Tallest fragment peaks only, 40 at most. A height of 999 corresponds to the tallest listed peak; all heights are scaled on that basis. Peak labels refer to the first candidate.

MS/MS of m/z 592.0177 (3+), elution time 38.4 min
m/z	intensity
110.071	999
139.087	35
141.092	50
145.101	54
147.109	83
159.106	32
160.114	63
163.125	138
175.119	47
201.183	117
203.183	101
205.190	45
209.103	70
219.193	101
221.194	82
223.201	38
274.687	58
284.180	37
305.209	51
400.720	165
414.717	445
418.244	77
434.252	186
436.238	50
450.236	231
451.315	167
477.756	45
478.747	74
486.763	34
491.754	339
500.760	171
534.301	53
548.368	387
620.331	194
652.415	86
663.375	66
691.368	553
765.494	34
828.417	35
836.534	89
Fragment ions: Imm-H at 110.07 | AH internal at 209.10 | y2(2+) at 274.69 | intact tag at 305.21 | b4(2+) at 414.72 | b1 at 434.25 | b5(2+) at 450.24 | y1 at 451.32 | b6-H2O(2+) at 491.75 | b6(2+) at 500.76 | y2 at 548.37 | b2 at 620.33 | a3 at 663.38 | b3 at 691.37 | b4 at 828.42
Possible peptides:
1. [iTRAQ8plex]-EWAHATIIPK[iTRAQ8plex], almost certain, 99%
Intensity explained: 70%
Backbone bonds with an ion: 8 of 9
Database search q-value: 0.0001

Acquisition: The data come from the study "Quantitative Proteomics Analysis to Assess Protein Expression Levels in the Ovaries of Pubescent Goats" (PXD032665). Species of origin: Capra hircus. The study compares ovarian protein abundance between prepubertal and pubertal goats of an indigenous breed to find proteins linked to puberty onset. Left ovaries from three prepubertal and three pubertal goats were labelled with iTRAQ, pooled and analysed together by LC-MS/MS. The sample: strain: Anhui white goat; material: ovary; itraq mix: prepubertal and pubertal ovaries. Proteolysis: trypsin. For these measurements the instrument was Q Exactive HF.